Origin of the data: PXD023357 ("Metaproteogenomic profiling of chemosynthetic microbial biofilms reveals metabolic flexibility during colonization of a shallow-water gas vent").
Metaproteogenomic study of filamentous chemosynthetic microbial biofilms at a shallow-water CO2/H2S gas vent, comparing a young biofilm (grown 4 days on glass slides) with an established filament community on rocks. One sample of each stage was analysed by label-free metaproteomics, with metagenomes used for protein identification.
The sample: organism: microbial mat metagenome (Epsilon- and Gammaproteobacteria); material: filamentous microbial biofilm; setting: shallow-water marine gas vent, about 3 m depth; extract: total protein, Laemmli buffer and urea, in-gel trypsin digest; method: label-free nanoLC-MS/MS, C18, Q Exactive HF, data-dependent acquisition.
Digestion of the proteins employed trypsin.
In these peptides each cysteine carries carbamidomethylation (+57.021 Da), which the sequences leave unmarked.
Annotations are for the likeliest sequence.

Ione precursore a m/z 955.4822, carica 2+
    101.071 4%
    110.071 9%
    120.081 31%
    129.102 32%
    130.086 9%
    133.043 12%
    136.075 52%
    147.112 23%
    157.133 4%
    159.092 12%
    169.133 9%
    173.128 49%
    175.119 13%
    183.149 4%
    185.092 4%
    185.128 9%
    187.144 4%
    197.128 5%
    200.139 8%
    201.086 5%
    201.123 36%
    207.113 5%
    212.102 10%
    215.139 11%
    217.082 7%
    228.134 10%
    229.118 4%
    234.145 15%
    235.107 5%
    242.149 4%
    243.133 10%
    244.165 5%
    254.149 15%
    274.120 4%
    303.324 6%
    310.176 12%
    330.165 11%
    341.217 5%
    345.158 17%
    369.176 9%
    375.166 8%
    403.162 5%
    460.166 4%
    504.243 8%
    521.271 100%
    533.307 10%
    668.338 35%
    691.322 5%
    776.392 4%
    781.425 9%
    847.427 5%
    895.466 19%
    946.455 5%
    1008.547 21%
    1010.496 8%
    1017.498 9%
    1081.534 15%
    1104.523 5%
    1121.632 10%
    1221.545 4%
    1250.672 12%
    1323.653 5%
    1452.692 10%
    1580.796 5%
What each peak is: y4 521.271, imm Y 136.075, a2 173.128, b2 201.123, y5 668.338, y1-H2O 129.102, imm F 120.081, y1 147.112, y8 1008.547, y7 895.466, y2 310.176, y10 1250.672, internal-IE-CO 215.139, b3 330.165, internal-PN 212.102, internal-IE 243.133, internal-LN 228.134, y9 1121.632, y1-NH3 130.086, y6 781.425, internal-PNY 375.166, y4-NH3 504.243, internal-LN-CO 200.139, internal-ES 217.082, internal-ILN 341.217, y13 1580.796, internal-ESNE 460.166
ID: SIESNEEILNLFPNYK (99%)
PTMs: none; Molecular formula: C86H132N20O29; Mass error: +1.5 ppm; Bond coverage: 11 of 15; Measured neutral mass: 1908.950 Da; Order not fixed by the main ion series: S1-I2, S4-E6, P13-N14